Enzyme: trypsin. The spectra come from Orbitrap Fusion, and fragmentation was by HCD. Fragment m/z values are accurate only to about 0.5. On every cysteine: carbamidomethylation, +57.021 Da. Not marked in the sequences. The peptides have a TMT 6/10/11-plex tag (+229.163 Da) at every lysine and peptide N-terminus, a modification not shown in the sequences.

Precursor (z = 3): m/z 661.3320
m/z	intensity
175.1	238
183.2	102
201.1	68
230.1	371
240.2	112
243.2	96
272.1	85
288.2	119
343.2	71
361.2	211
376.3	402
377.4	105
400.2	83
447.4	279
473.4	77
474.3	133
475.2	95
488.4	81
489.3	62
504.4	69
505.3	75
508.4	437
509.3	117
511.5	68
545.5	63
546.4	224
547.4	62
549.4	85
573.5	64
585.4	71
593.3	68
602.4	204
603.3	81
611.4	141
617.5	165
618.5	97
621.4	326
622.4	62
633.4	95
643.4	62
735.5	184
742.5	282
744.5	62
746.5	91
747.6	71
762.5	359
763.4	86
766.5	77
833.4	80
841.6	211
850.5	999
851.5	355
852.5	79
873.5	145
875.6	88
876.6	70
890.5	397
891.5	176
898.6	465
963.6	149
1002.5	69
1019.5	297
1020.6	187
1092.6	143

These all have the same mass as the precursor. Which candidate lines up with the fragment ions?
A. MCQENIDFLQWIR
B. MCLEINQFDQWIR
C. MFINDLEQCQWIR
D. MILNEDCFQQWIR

The answer is C, MFINDLEQCQWIR.

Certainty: 0.99
Matched peaks:
- 175.1: y1
- 288.2: y2
- 474.3: y3
- 602.4: y4
- 762.5: y5
- 890.5: y6
- 1019.5: y7
- 361.2: b1
- 508.4: b2
- 621.4: b3
- 735.5: b4
- 850.5: b5
- 963.6: b6
- 1092.6: b7
- 585.4: y4-NH3
- 744.5: y5-H2O
- 873.5: y6-NH3
- 1002.5: y7-NH3
- 833.4: b5-NH3
- 473.4: b6-H2O²⁺
- 509.3: b2 isotope
- 603.3: y4 isotope
- 622.4: b3 isotope
- 763.4: y5 isotope
- 851.5: b5 isotope
- 891.5: y6 isotope
- 1020.6: y7 isotope